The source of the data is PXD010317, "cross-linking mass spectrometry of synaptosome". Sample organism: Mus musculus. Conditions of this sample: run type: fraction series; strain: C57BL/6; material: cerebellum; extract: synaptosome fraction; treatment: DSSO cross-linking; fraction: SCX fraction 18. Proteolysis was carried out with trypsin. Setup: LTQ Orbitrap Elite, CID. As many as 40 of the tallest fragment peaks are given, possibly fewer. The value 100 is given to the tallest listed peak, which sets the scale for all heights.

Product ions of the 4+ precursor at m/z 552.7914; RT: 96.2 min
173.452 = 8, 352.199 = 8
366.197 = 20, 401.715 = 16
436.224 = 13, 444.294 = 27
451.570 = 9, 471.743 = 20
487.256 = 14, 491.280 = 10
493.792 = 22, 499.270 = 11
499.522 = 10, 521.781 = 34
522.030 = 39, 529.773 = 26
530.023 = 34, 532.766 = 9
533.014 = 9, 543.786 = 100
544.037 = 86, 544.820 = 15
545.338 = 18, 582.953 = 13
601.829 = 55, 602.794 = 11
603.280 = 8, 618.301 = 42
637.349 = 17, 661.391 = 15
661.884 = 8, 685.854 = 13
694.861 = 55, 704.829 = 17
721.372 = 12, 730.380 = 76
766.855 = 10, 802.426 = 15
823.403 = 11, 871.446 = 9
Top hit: EQQHLLAS(fo)ADTGRDLTGVLR
Certainty: low
Observed mass: 2207.136 Da
Fragment ions:
173.452 = 8 [unassigned], 352.199 = 8 [unassigned]
366.197 = 20 [b6-H2O(2+)], 401.715 = 16 [b7-H2O(2+)]
436.224 = 13 [unassigned], 444.294 = 27 [y4]
451.570 = 9 [unassigned], 471.743 = 20 [unassigned]
487.256 = 14 [y14(3+)], 491.280 = 10 [unassigned]
493.792 = 22 [y9(2+)], 499.270 = 11 [unassigned]
499.522 = 10 [unassigned], 521.781 = 34 [unassigned]
522.030 = 39 [unassigned], 529.773 = 26 [unassigned]
530.023 = 34 [unassigned], 532.766 = 9 [unassigned]
533.014 = 9 [unassigned], 543.786 = 100 [unassigned]
544.037 = 86 [unassigned], 544.820 = 15 [unassigned]
545.338 = 18 [y5], 582.953 = 13 [unassigned]
601.829 = 55 [y11(2+)], 602.794 = 11 [unassigned]
603.280 = 8 [b11-NH3(2+)], 618.301 = 42 [b5-H2O]
637.349 = 17 [y12(2+)], 661.391 = 15 [unassigned]
661.884 = 8 [unassigned], 685.854 = 13 [y13-H2O(2+)]
694.861 = 55 [y13(2+)], 704.829 = 17 [unassigned]
721.372 = 12 [y14-H2O(2+)], 730.380 = 76 [y14(2+)]
766.855 = 10 [b14-H2O(2+)], 802.426 = 15 [b7-H2O]
823.403 = 11 [b15-H2O(2+)], 871.446 = 9 [unassigned]